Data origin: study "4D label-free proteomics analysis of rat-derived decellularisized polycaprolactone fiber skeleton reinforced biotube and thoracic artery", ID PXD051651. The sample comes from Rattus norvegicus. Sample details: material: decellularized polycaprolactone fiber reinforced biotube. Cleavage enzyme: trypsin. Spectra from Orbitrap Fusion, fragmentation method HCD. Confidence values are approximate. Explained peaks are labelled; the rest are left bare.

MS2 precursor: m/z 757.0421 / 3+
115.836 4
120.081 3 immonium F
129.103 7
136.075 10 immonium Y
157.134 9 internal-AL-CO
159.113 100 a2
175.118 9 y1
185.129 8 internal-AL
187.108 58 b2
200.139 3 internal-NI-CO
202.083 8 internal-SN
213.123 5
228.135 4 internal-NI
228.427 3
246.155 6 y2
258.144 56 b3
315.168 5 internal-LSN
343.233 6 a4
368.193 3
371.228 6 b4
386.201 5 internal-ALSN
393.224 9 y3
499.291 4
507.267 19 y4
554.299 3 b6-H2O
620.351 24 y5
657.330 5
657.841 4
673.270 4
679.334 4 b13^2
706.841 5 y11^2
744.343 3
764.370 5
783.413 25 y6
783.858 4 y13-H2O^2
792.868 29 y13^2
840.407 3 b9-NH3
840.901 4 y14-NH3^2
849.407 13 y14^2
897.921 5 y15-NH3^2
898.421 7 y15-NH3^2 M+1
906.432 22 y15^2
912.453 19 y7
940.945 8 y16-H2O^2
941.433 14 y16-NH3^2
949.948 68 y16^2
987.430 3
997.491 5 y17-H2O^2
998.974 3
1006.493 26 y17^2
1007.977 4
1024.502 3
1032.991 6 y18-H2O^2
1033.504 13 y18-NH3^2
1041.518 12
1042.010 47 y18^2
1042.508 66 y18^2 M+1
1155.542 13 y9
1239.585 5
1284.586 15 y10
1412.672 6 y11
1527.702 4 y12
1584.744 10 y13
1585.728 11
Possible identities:
1. SVALSNIGDKENEEYLNFAR (secure, 99%)
Elemental formula: C98H153N27O35
Theoretical neutral mass: 2268.1022 Da
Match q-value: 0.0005
Peptide ends: one end was not made by the enzyme